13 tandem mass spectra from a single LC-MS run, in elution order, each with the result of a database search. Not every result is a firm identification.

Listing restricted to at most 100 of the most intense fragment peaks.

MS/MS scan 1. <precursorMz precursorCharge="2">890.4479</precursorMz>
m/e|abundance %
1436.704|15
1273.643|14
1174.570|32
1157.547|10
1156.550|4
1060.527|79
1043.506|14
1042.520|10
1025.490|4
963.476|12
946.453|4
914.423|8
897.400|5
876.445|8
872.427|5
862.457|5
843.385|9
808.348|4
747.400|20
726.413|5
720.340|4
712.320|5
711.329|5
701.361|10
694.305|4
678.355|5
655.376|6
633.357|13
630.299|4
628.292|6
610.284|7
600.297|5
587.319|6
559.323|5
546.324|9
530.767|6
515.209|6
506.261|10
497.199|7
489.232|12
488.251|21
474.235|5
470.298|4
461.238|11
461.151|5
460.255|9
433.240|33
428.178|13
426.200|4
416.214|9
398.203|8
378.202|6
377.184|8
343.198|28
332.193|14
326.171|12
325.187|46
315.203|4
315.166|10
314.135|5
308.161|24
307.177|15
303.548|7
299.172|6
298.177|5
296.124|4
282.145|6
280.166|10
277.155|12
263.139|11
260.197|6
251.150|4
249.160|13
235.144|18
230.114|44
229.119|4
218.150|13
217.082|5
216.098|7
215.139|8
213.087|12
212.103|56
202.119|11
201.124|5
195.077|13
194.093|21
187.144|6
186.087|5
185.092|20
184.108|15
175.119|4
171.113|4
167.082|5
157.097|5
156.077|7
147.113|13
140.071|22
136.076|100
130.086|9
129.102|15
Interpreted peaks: 147.11 [y_1 +K]; 218.15 [y_2 +A]; 332.19 [y_3 +N]; 433.24 [y_4 +T]; 546.32 [y_5 +L]; 633.36 [y_6 +S]; 747.40 [y_7 +N]; 876.45 [y_8 +E]; 963.48 [y_9 +S]; 1060.53 [y_10 +P]; 530.77 [y_10²⁺]; 1174.57 [y_11 +N]; 1273.64 [y_12 +V]; 1436.70 [y_13 +Y]; 230.11 [b_2 +QT]; 343.20 [b_3 +I]; 506.26 [b_4 +Y]; 129.10 [y_1-H2O]; 130.09 [y_1-NH3]; 201.12 [y_2-NH3]; 315.17 [y_3-NH3]; 416.21 [y_4-NH3]; 946.45 [y_9-NH3]; 1042.52 [y_10-H2O]; 1043.51 [y_10-NH3]; 1156.55 [y_11-H2O]; 1157.55 [y_11-NH3]; 212.10 [b_2-H2O]; 213.09 [b_2-NH3]; 325.19 [b_3-H2O]; 326.17 [b_3-NH3]; 488.25 [b_4-H2O]; 489.23 [b_4-NH3]; 587.32 [b_5-H2O]; 701.36 [b_6-H2O]; 202.12 [a_2]; 315.20 [a_3]; 157.10 [internal PS-CO]; 167.08 [internal PS-H2O]; 185.09 [internal PS]; 186.09 [internal NA]; 187.14 [internal TI-CO]; 215.14 [internal TI]; 216.10 [internal TN]; 217.08 [internal SE]; 235.14 [internal YV-CO]; 249.16 [internal IY-CO]; 263.14 [internal YV]; 277.16 [internal IY]; 296.12 [internal PSE-H2O]; 314.14 [internal PSE]; 377.18 [internal YVN]; 378.20 [internal TIY]; 398.20 [internal VNPS]; 428.18 [internal NPSE]; 474.24 [internal YVNP]; 515.21 [internal PSENS]; 628.29 [internal PSENSL]; 136.08 [imm(Y)]
Sequence: QTIYVNPSENSLTNAK as its M+1 isotope
Certainty: 0.99
Share of listed intensity explained: 75%

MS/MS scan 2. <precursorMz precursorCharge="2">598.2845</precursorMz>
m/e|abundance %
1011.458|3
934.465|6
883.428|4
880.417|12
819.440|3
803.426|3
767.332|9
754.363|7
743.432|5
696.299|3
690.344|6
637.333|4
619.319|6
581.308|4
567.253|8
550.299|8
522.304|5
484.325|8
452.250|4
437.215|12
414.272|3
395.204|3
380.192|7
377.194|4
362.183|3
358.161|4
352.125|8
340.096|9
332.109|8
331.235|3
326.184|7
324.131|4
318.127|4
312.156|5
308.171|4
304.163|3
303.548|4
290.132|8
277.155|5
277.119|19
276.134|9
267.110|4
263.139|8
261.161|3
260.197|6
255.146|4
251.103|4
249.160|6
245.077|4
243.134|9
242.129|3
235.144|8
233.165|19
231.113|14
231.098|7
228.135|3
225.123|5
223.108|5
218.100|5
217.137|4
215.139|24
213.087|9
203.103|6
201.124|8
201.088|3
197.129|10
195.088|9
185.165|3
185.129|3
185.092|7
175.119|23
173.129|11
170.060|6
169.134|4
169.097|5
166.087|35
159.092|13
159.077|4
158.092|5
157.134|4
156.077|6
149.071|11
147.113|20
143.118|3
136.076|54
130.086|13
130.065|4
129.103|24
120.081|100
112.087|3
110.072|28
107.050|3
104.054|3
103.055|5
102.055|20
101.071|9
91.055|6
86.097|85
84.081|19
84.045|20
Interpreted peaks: 166.09 [y_1 +F]; 243.13 [b_2 +LE]; 380.19 [b_3 +H]; 437.22 [b_4 +G]; 550.30 [b_5 +I]; 637.33 [b_6 +S]; 277.12 [y_2-H2O]; 225.12 [b_2-H2O]; 362.18 [b_3-H2O]; 619.32 [b_6-H2O]; 883.43 [b_8-H2O]; 215.14 [a_2]; 522.30 [a_5]; 173.13 [internal IS-CO]; 195.09 [internal HG]; 201.12 [internal IS]; 203.10 [internal TE-CO]; 213.09 [internal TE-H2O]; 223.11 [internal SY-CO]; 231.10 [internal TE]; 251.10 [internal SY]; 267.11 [internal EH]; 308.17 [internal HGI]; 324.13 [internal EHG]; 395.20 [internal HGIS]; 84.05 [imm(E-H2O)]; 86.10 [imm(L/I)]; 102.06 [imm(E)]; 110.07 [imm(H)]; 120.08 [imm(F)]; 136.08 [imm(Y)]
Sequence: LEHGISYTEF
Certainty: 0.75

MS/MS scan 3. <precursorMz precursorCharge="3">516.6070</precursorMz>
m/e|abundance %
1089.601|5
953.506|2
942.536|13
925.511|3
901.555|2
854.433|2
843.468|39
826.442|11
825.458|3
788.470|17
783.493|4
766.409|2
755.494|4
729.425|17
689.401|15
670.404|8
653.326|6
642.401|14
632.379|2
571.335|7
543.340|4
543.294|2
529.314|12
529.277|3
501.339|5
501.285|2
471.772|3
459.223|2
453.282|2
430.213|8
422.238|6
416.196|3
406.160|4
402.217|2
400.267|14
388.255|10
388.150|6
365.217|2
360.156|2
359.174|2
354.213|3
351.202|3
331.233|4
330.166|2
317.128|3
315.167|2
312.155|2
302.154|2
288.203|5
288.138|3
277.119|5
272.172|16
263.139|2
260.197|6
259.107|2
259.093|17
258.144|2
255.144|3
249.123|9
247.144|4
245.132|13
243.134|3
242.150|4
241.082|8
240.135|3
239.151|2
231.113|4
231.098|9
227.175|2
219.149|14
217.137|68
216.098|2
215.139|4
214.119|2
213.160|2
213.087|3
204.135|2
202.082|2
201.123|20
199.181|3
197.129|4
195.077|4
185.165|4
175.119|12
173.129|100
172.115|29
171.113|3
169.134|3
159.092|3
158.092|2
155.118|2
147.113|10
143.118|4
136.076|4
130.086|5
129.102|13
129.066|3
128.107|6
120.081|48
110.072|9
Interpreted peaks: 175.12 [y_1 +R]; 272.17 [y_2 +P]; 400.27 [y_3 +K]; 529.31 [y_4 +E]; 729.43 [y_6 +SL]; 365.22 [y_6²⁺]; 843.47 [y_7 +N]; 422.24 [y_7²⁺]; 942.54 [y_8 +V]; 471.77 [y_8²⁺]; 1089.60 [y_9 +F]; 201.12 [b_2 +SL]; 330.17 [b_3 +E]; 158.09 [y_1-NH3]; 255.14 [y_2-NH3]; 825.46 [y_7-H2O]; 826.44 [y_7-NH3]; 925.51 [y_8-NH3]; 312.16 [b_3-H2O]; 173.13 [a_2]; 202.08 [internal NS]; 214.12 [internal VN]; 215.14 [internal LE-CO]; 219.15 [internal FV-CO]; 231.10 [internal EE-CO]; 240.14 [internal EK-H2O]; 241.08 [internal EE-H2O]; 243.13 [internal LE]; 247.14 [internal FV]; 249.12 [internal EF-CO]; 258.14 [internal EK]; 259.09 [internal EE]; 259.11 [internal EF-H2O]; 277.12 [internal EF]; 315.17 [internal NSL]; 388.15 [internal EEF-H2O]; 406.16 [internal EEF]; 120.08 [imm(F)]
Sequence: SLEEFVNSLEKPR
Certainty: 0.99
Precursor mass error: +0.0 ppm; Share of listed intensity explained: 54%; Protein's organism: Staphylococcus aureus

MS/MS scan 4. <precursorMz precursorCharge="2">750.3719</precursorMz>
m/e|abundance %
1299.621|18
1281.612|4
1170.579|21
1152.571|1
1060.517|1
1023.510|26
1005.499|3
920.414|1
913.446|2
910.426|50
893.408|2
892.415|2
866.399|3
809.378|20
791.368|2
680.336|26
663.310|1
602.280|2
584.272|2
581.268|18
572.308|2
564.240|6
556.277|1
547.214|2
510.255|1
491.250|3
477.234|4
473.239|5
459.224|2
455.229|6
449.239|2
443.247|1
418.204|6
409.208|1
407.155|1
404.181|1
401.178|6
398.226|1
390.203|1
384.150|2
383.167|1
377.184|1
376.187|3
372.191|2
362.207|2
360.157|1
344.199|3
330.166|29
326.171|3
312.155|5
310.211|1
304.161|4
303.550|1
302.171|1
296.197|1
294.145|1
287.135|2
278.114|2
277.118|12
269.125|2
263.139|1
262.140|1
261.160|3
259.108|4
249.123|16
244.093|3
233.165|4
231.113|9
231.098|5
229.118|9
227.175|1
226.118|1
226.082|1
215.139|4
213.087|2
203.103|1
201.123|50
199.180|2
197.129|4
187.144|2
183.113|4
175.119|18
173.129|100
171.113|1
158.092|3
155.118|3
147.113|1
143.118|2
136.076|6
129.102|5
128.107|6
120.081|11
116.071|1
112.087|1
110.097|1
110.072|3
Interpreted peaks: 147.11 [y_1 +K]; 510.26 [y_4 +Q(deam)YA]; 910.43 [y_9]; 1023.51 [y_10 +I]; 1170.58 [y_11 +F]; 229.12 [b_2 +DI]; 330.17 [b_3 +T]; 477.23 [b_4 +F]; 129.10 [y_1-H2O]; 892.42 [y_9-H2O]; 893.41 [y_9-NH3]; 1005.50 [y_10-H2O]; 1152.57 [y_11-H2O]; 312.16 [b_3-H2O]; 459.22 [b_4-H2O]; 572.31 [b_5-H2O]; 201.12 [a_2]; 302.17 [a_3]; 449.24 [a_4]; 287.14 [internal AASG]; 344.20 [internal ITF-H2O]; 362.21 [internal ITF]; 407.16 [internal NQ(deam)Y]; 120.08 [imm(F)]; 136.08 [imm(Y)]
Sequence: DITFIAASGNQ(deam)YAK
Certainty: 0.75
Lower-ranked matches: DITFIAASGN(deam)QYAK, probability 0.10

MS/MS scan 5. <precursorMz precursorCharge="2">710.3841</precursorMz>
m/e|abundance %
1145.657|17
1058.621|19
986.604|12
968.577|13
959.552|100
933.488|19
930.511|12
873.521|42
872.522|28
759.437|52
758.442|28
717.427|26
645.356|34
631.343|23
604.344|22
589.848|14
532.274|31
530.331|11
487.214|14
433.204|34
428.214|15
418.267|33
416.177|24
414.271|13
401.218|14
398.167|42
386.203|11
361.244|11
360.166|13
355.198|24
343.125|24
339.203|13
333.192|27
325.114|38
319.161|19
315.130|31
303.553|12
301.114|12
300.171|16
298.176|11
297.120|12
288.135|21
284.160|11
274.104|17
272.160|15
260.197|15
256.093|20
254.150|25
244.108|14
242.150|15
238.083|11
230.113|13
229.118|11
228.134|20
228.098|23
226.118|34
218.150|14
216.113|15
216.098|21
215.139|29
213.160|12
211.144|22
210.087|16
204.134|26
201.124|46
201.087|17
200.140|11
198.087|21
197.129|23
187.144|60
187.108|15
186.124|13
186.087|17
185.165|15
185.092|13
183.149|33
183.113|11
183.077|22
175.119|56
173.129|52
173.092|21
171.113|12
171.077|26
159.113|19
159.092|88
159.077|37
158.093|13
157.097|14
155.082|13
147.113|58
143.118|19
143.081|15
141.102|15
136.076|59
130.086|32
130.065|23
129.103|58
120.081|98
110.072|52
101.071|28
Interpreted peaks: 175.12 [y_1 +R]; 530.33 [y_4 +LLE]; 759.44 [y_6 +TQ]; 872.52 [y_7 +I]; 959.55 [y_8 +S]; 1058.62 [y_9 +V]; 1145.66 [y_10 +S]; 274.10 [b_3 +DGT]; 158.09 [y_1-NH3]; 256.09 [b_3-H2O]; 343.13 [b_4-H2O]; 101.07 [imm(Q)]; 873.52 [y_7 M+1]
Sequence: DGTSVSITQLLER as its M+1 isotope
Certainty: 0.90
Share of listed intensity explained: 17%

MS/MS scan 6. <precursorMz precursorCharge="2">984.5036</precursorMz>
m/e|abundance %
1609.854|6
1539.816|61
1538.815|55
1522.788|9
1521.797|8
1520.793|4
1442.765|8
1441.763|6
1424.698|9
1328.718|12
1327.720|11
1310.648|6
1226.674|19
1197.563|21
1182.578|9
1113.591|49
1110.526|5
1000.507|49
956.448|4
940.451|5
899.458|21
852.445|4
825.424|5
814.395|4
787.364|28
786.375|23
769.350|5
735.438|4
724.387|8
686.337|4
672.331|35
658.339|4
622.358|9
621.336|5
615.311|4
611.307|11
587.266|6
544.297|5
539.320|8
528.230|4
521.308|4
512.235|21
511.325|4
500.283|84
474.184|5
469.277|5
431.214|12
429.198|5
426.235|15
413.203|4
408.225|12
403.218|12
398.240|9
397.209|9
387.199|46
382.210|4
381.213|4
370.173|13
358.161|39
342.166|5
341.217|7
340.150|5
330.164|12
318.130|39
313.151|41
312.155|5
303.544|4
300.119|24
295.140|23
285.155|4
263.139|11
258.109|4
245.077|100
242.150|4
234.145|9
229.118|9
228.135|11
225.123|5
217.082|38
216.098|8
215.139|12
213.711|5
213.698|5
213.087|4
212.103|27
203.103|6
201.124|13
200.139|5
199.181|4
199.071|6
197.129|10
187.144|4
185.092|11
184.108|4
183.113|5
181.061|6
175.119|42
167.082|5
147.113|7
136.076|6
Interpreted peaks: 175.12 [y_1 +R]; 387.20 [y_3 +PD]; 500.28 [y_4 +I]; 615.31 [y_5 +D]; 672.33 [y_6 +G]; 786.38 [y_7 +N]; 899.46 [y_8 +I]; 1000.51 [y_9 +T]; 1113.59 [y_10 +L]; 1226.67 [y_11 +L]; 1327.72 [y_12 +T]; 1441.76 [y_13 +N]; 1538.82 [y_14 +P]; 1609.85 [y_15 +A]; 245.08 [b_2 +DE]; 358.16 [b_3 +I]; 429.20 [b_4 +A]; 370.17 [y_3-NH3]; 769.35 [y_7-NH3]; 1521.80 [y_14-NH3]; 340.15 [b_3-H2O]; 217.08 [a_2]; 330.16 [a_3]; 184.11 [internal PN-CO]; 185.09 [internal PD-CO]; 187.14 [internal TL-CO]; 197.13 [internal TL-H2O]; 200.14 [internal IN-CO]; 201.12 [internal DI-CO]; 212.10 [internal PN]; 213.09 [internal PD]; 215.14 [internal TL]; 216.10 [internal NT]; 228.14 [internal IN]; 229.12 [internal DI]; 285.16 [internal ING]; 295.14 [internal PNT-H2O]; 313.15 [internal PNT]; 426.24 [internal PNTL]; 539.32 [internal PNTLL]; 1328.72 [y_12 M+1]; 1442.77 [y_13 M+1]; 1522.79 [y_14-NH3 M+1]; 1539.82 [y_14 M+1]
Sequence: DEIAPNTLLTINGDIPDR as its M+1 isotope
Certainty: 0.85
Share of listed intensity explained: 69%; Protein's organism: Staphylococcus aureus

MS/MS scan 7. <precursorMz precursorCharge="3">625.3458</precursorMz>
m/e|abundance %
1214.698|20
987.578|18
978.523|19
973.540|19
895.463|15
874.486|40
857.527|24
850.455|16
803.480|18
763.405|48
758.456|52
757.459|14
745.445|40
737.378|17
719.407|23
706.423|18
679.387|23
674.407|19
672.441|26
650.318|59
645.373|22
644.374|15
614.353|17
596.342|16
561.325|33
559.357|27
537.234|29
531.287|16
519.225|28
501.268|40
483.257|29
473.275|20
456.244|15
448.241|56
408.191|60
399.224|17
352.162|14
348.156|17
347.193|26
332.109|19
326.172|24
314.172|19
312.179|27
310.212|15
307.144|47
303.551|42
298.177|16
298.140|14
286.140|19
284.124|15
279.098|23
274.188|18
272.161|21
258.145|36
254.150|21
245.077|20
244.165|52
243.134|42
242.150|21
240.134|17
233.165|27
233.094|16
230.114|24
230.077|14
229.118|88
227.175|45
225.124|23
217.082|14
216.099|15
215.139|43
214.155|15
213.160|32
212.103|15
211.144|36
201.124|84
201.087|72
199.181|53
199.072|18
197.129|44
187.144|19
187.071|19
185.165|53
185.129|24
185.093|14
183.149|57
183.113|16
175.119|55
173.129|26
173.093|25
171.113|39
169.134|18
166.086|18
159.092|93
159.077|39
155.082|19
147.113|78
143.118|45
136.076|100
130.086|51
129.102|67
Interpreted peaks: 147.11 [y_1 +K]; 307.14 [y_2 +C(cam)]; 408.19 [y_3 +T]; 537.23 [y_4 +E]; 650.32 [y_5 +I]; 763.41 [y_6 +I]; 973.54 [y_8 +PL]; 159.08 [b_2 +TG]; 230.11 [b_3 +A]; 501.27 [b_6 +TGI]; 614.35 [b_7 +I]; 129.10 [y_1-H2O]; 130.09 [y_1-NH3]; 519.23 [y_4-H2O]; 212.10 [b_3-H2O]; 483.26 [b_6-H2O]; 596.34 [b_7-H2O]; 978.52 [b_11-H2O]; 473.28 [a_6]
Sequence: TGATGIIVADPLIIETC(cam)K as its M+2 isotope
Certainty: 0.99
Share of listed intensity explained: 23%

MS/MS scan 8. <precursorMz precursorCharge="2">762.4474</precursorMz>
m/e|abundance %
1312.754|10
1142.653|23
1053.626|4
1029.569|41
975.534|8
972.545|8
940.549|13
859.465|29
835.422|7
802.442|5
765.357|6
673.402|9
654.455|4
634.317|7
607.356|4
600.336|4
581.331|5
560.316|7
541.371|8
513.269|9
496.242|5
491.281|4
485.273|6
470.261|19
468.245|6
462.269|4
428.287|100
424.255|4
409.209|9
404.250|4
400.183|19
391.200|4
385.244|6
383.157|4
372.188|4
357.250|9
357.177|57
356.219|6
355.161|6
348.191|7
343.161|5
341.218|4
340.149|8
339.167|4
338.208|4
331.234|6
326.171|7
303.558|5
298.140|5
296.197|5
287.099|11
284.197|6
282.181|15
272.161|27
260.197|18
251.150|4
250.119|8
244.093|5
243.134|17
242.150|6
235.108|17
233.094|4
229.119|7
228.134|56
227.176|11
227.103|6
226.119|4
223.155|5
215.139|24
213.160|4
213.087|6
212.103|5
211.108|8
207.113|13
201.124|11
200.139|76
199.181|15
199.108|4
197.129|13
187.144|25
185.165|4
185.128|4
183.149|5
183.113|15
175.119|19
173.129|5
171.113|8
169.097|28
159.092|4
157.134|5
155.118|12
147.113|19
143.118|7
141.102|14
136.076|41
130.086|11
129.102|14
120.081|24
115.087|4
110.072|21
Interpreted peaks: 147.11 [y_1 +K]; 260.20 [y_2 +I]; 331.23 [y_3 +A]; 428.29 [y_4 +P]; 541.37 [y_5 +I]; 654.46 [y_6 +I]; 385.24 [y_7²⁺ +D]; 940.55 [y_9 +GN]; 1053.63 [y_10 +I]; 228.13 [b_2 +NI]; 357.18 [b_3 +E]; 470.26 [b_4 +L]; 129.10 [y_1-H2O]; 130.09 [y_1-NH3]; 462.27 [y_9-NH3²⁺]; 211.11 [b_2-NH3]; 339.17 [b_3-H2O]; 340.15 [b_3-NH3]; 200.14 [a_2]; 282.18 [internal IPA]; 284.20 [internal LIG]; 287.10 [internal GND]; 338.21 [internal IEL-H2O]; 343.16 [internal NDI]; 356.22 [internal IEL]; 400.18 [internal IGND]
Sequence: NIELIGNDIIPAIK as its M+1 isotope
Certainty: 0.99
Share of listed intensity explained: 40%

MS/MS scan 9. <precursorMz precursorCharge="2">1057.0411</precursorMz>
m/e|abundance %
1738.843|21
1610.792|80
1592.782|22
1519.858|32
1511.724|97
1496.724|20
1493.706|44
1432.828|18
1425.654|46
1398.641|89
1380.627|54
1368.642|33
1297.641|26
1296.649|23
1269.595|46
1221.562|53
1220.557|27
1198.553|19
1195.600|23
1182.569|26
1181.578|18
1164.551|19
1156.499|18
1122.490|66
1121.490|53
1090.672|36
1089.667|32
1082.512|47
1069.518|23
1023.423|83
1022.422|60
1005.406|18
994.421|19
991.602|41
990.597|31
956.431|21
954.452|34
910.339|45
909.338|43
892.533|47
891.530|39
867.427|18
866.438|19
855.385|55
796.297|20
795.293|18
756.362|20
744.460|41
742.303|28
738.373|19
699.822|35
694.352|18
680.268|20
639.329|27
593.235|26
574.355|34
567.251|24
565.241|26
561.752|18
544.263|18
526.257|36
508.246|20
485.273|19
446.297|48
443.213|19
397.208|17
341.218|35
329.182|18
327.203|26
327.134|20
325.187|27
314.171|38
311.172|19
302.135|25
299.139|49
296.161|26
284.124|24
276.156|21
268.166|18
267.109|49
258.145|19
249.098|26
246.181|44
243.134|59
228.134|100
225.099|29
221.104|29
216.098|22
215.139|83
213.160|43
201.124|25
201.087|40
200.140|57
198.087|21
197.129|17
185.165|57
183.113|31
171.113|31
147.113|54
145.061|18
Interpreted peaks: 147.11 [y_1 +K]; 246.18 [y_2 +V]; 738.37 [b_9]; 866.44 [b_11 +AG]; 1082.51 [b_13 +TD]; 1195.60 [b_14 +I]; 1296.65 [b_15 +T]
Sequence: AAVAADAPAAGTDITNQLTDVK
Certainty: 0.40

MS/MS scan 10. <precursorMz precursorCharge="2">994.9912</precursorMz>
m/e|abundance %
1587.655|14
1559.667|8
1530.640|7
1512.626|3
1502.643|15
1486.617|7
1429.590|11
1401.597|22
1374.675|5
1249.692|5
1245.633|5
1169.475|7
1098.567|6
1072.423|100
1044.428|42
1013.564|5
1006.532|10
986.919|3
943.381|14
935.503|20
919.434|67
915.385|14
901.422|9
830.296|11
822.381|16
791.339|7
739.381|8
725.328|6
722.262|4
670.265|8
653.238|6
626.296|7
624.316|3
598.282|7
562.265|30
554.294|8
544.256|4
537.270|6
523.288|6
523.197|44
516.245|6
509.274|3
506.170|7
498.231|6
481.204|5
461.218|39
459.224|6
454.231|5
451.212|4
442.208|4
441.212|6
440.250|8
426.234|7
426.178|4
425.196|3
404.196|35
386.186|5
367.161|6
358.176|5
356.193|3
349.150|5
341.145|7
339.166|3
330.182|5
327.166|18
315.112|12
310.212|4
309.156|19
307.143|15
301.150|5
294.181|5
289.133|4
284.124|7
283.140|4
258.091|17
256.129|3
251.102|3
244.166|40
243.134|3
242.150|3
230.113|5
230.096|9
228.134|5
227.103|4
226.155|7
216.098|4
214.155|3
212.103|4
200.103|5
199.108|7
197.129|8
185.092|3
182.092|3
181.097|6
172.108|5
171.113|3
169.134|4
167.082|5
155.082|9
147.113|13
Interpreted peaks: 147.11 [y_1 +K]; 294.18 [y_2 +F]; 523.29 [y_5 +GTA]; 626.30 [y_6 +C]; 739.38 [y_7 +L]; 935.50 [y_9 +PV]; 1098.57 [y_10 +Y]; 1245.63 [y_11 +F]; 1374.68 [y_12 +E]; 200.10 [b_2 +QA]; 301.15 [b_3 +T]; 516.25 [b_5 +TN]; 182.09 [b_2-H2O]; 283.14 [b_3-H2O]; 284.12 [b_3-NH3]; 498.23 [b_5-H2O]; 598.28 [b_6-NH3]; 172.11 [a_2]
Sequence: QATTNVEFYPVLCGTAFK
Certainty: 0.90
Precursor mass error: -1.8 ppm; Share of listed intensity explained: 12%; Protein's organism: Staphylococcus aureus

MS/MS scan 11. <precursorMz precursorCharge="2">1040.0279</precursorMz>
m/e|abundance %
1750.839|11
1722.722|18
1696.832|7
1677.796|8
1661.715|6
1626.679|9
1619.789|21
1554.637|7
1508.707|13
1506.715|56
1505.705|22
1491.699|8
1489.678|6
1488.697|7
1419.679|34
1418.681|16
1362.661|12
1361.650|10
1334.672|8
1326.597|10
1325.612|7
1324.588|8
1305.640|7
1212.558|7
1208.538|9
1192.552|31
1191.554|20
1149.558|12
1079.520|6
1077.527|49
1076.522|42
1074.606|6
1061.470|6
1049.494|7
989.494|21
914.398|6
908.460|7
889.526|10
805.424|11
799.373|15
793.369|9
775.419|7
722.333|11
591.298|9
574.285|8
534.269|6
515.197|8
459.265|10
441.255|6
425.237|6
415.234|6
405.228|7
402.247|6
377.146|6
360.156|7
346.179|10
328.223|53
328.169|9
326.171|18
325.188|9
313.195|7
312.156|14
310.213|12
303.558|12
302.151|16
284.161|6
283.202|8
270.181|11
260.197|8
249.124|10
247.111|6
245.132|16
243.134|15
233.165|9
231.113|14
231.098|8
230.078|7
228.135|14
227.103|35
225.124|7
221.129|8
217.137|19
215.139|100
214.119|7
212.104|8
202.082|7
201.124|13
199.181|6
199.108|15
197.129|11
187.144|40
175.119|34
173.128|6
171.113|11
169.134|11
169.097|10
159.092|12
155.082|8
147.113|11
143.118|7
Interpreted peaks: 175.12 [y_1 +R]; 405.23 [y_3 +VM]; 534.27 [y_4 +E]; 722.33 [y_6 +GM]; 793.37 [y_7 +A]; 989.49 [y_9 +PV]; 1076.52 [y_10 +S]; 1191.55 [y_11 +D]; 1361.65 [y_13 +GI]; 1418.68 [y_14 +G]; 1505.71 [y_15 +S]; 215.14 [b_2 +TL]; 328.22 [b_3 +L]; 459.27 [b_4 +M]; 1488.70 [y_15-NH3]; 197.13 [b_2-H2O]; 310.21 [b_3-H2O]; 441.26 [b_4-H2O]; 187.14 [a_2]; 202.08 [internal SGG]; 228.14 [internal GGI]; 284.16 [internal SPV]; 325.19 [internal PVAG]; 360.16 [internal MEV]; 1077.53 [y_10 M+1]; 1192.55 [y_11 M+1]; 1362.66 [y_13 M+1]; 1419.68 [y_14 M+1]; 1506.72 [y_15 M+1]
Sequence: TLLMLSGGIDSPVAGMEVMR as its M+2 isotope
Certainty: 0.99
Share of listed intensity explained: 49%; Protein's organism: Staphylococcus aureus

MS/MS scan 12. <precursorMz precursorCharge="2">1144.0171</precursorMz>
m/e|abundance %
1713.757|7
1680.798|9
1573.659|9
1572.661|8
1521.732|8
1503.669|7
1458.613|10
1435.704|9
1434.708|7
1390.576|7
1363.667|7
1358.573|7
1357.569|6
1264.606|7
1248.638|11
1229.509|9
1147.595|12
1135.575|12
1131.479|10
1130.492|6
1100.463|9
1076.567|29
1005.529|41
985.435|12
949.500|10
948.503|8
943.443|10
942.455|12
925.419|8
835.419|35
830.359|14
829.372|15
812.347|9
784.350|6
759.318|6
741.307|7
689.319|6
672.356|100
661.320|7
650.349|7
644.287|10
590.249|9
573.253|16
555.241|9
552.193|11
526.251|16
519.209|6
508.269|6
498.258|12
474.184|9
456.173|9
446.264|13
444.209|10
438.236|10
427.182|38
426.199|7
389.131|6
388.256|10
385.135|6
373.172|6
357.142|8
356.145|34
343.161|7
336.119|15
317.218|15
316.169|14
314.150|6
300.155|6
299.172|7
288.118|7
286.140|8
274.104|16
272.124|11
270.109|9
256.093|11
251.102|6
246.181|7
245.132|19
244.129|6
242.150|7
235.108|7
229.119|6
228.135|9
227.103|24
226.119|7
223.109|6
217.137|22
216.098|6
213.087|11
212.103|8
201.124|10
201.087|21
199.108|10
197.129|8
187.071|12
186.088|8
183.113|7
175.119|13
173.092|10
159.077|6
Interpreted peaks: 175.12 [y_1 +R]; 508.27 [y_3 +FW]; 985.44 [y_7]; 1100.46 [y_8 +D]; 1229.51 [y_9 +E]; 1357.57 [y_10 +Q]; 1458.61 [y_11 +T]; 1572.66 [y_12 +N]; 245.13 [b_2 +MI]; 316.17 [b_3 +A]; 217.14 [a_2]; 1358.57 [y_10 M+1]; 1573.66 [y_12 M+1]
Sequence: MIAVNWNTQEDMTNMFWR
Certainty: 0.90
Precursor mass error: +7.7 ppm; Share of listed intensity explained: 12%

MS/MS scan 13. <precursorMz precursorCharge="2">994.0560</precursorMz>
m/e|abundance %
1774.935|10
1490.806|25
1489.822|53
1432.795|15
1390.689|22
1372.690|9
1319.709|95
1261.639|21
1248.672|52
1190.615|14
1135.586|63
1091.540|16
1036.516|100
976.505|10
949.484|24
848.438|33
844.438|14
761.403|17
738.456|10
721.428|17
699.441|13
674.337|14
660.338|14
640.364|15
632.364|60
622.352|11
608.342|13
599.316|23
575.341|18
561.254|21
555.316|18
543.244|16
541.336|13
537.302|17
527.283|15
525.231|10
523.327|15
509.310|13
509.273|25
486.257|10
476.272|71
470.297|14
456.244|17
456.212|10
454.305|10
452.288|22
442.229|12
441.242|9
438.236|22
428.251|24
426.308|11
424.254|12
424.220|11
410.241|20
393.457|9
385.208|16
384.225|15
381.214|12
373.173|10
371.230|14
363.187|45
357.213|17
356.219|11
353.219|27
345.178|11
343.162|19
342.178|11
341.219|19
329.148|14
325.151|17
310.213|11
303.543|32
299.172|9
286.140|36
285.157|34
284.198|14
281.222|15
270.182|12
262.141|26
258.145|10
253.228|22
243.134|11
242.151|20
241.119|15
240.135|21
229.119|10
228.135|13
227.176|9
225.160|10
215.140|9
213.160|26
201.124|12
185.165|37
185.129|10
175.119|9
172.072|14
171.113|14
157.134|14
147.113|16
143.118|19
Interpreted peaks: 147.11 [y_1 +K]; 262.14 [y_2 +D]; 363.19 [y_3 +T]; 476.27 [y_4 +I]; 575.34 [y_5 +V]; 632.36 [y_6 +G]; 761.40 [y_7 +E]; 848.44 [y_8 +S]; 949.48 [y_9 +T]; 1036.52 [y_10 +S]; 1135.59 [y_11 +V]; 1248.67 [y_12 +L]; 1319.71 [y_13 +A]; 1432.80 [y_14 +I]; 1489.82 [y_15 +G]; 1774.94 [y_18 +N(deam)GL]; 213.16 [b_2 +VL]; 385.21 [b_4 +N(deam)G]; 555.32 [b_6 +LG]; 345.18 [y_3-H2O]; 537.30 [b_6-H2O]; 721.43 [b_8-H2O]; 185.17 [a_2]; 357.21 [a_4]; 143.12 [internal GL-CO]; 157.13 [internal IA-CO]; 171.11 [internal GL]; 185.13 [internal IA]; 201.12 [internal LN(deam)-CO]; 215.14 [internal IT]; 228.14 [internal GLG]; 229.12 [internal LN(deam)]; 242.15 [internal GIA]; 270.18 [internal GVI]; 284.20 [internal LGI]; 286.14 [internal LN(deam)G]; 341.22 [internal GLGI]; 343.16 [internal N(deam)GLG]; 371.23 [internal ALVS]; 373.17 [internal SEGV]
Sequence: VLN(deam)GLGIALVSTSEGVITDK
Certainty: 0.95
Precursor mass error: +4.5 ppm; Share of listed intensity explained: 55%; Protein's organism: Staphylococcus aureus

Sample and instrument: The sample derives from Staphylococcus aureus. Recorded for this sample: strain: SA191REV (sequence type 239); material: cells; medium: LB. For digestion, trypsin was used. MS used: Q Exactive HF.